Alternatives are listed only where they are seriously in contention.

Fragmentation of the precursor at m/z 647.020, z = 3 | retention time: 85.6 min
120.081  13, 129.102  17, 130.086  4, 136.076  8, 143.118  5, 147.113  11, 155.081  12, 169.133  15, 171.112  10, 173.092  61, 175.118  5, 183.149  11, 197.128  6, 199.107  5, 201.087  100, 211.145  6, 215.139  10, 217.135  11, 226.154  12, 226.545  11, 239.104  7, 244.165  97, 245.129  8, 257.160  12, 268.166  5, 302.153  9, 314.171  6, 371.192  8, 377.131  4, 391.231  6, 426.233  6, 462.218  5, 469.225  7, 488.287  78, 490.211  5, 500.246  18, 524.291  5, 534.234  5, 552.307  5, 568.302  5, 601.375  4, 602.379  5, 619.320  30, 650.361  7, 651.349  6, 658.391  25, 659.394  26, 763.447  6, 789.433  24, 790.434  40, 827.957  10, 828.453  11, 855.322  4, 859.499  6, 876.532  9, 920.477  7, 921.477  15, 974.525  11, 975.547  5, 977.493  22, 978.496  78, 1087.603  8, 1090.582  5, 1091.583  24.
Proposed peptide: GGGLPLEEVIDTGVARVEK
Probability correct: 0.80
Close rivals: nothing close
Neutral mass: 1938.038 Da
Peaks accounted for: y1-18 129.10 | y1-17 130.09 | y1 147.11 | y4-18^2 257.16 | y15^2 827.96 | y15^2 isotope 828.45 | y8 859.50 | y9 974.53 | y10 1087.60

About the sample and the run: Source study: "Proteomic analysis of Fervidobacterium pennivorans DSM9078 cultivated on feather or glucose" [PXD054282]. The sample was sourced from Fervidobacterium pennivorans DSM 9078. Conditions of this sample: strain: DSM 9078; genome: CP003260. Proteolysis: trypsin. The mass spectrometer used for acquisition was Orbitrap Exploris 480.